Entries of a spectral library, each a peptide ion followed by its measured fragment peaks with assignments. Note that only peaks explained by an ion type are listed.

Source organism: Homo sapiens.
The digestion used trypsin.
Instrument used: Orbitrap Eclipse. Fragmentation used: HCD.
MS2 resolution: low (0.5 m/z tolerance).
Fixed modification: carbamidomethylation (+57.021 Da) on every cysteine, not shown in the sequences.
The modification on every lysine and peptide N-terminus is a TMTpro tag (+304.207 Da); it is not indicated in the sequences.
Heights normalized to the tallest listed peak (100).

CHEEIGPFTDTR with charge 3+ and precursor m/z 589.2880
258.30;14 y(2)-H2O
276.20;92 y(2)
301.56;31 b(2)^2
366.36;66 b(3)^2
430.86;100 b(4)^2
465.27;39 b(1)
487.27;23 b(5)^2
518.49;8 y(9)^2
574.42;21 a(2)
602.37;20 b(2)
639.42;14 y(5)
736.41;19 y(6)
745.88;6 b(10)^2
793.55;70 y(7)
794.61;20 y(7) iso1
860.53;21 b(4)
1035.54;27 y(9)
1164.71;11 y(10)
Match confidence: 99%

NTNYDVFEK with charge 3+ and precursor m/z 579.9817
399.63;11 b(4)^2
419.34;27 b(1)
434.37;6 y(1)-NH3
451.41;81 y(1)
452.42;9 y(1) iso1
520.52;15 b(2)
562.45;19 y(2)-H2O
616.47;5 b(3)-H2O
634.49;74 b(3)
635.46;11 b(3) iso1
727.55;71 y(3)
797.55;7 b(4)
826.60;9 y(4)
912.61;100 b(5)
913.60;20 b(5) iso1
941.55;5 y(5)
1011.75;25 b(6)
1012.67;7 b(6) iso1
Match confidence: 99%

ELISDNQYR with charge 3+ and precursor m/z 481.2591
321.19;4 y(2)-NH3
338.24;7 y(2)
406.26;8 a(1)
434.32;84 b(1)
449.32;3 y(3)-NH3
466.24;6 y(3)
467.42;2 y(3) iso1
519.39;12 a(2)
529.39;3 b(2)-H2O
547.48;100 b(2)
548.43;14 b(2) iso1
563.37;6 y(4)-NH3
564.32;2 y(4)-NH3 iso1
580.37;32 y(4)
632.54;2 a(3)
660.54;12 b(3)
678.37;3 y(5)-NH3
695.40;20 y(5)
696.42;4 y(5) iso1
747.51;2 b(4)
764.46;5 y(6)-H2O
765.44;8 y(6)-NH3
782.43;62 y(6)
895.56;3 y(7)
Match confidence: 99%